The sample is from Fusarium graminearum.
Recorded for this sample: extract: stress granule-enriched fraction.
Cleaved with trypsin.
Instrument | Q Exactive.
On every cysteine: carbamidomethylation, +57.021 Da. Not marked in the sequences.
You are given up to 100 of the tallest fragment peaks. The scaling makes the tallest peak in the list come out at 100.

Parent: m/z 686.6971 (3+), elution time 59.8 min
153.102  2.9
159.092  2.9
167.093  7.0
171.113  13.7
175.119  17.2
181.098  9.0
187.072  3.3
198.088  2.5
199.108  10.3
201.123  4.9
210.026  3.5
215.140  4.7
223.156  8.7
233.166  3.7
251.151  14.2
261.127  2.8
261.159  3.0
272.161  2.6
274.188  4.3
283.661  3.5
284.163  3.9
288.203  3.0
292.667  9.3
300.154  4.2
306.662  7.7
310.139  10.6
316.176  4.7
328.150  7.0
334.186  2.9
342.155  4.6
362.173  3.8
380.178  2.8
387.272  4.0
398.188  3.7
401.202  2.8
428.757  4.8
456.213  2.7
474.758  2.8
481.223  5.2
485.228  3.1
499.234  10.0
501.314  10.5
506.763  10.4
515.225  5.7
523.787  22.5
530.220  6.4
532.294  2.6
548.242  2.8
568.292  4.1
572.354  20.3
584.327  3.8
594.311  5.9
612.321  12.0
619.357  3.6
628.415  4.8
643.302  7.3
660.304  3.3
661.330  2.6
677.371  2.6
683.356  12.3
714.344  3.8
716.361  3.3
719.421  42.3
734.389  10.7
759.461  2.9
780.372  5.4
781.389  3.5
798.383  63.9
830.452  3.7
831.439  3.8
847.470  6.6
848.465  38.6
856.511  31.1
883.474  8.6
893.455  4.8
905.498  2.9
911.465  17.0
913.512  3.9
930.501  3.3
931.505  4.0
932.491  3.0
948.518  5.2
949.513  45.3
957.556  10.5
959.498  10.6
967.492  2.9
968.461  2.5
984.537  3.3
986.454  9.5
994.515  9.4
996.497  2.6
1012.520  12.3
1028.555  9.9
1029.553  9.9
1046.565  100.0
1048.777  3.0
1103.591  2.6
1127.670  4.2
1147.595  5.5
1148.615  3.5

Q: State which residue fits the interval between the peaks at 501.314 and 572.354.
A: Difference 71.040, in line with alanine (A) (residue mass 71.037).

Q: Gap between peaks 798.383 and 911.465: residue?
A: The interval measures 113.082 and matches leucine or isoleucine (L/I), residue mass 113.084.

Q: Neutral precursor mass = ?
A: 2057.069 Da, obtained as 3 × (m/z − 1.00728).

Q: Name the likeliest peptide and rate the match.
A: HLM(+15.99)TIADLTPTEFANLVR
Assignment confidence: 0.99

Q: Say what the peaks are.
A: 171.113 = int TP-CO, 175.119 = y1, 181.098 = int TP-H2O, 187.072 = int AD, 199.108 = int TP, 215.140 = int TI, 223.156 = a2, 251.151 = b2, 261.127 = int LM(+15.99), 274.188 = y2, 300.154 = int IAD, 306.662 = b5^2, 310.139 = int PTE-H2O, 328.150 = int PTE, 334.186 = b3-CH4SO, 362.173 = int LM(+15.99)T, 380.178 = b3-H2O, 387.272 = y3, 398.188 = b3, 401.202 = int TIAD, 481.223 = b4-H2O, 499.234 = b4, 501.314 = y4, 506.763 = b9^2, 523.787 = y9^2, 572.354 = y5, 584.327 = a5, 594.311 = b5-H2O, 612.321 = b5, 619.357 = b6-CH4SO, 660.304 = int PTEFAN, 661.330 = b12-H2O^2, 683.356 = b6, 719.421 = y6, 734.389 = b7-CH4SO, 780.372 = b7-H2O, 798.383 = b7, 830.452 = y7-H2O, 831.439 = y7-NH3, 847.470 = b8-CH4SO, 848.465 = y7, 883.474 = a8, 893.455 = b8-H2O, 911.465 = b8, 931.505 = y8-H2O, 932.491 = y8-NH3, 948.518 = b9-CH4SO, 949.513 = y8, 1012.520 = b9, 1028.555 = y9-H2O, 1029.553 = y9-H2O iso1, 1046.565 = y9

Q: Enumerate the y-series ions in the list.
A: y1, y2, y3, y4, y5, y6, y7, y8 and y9.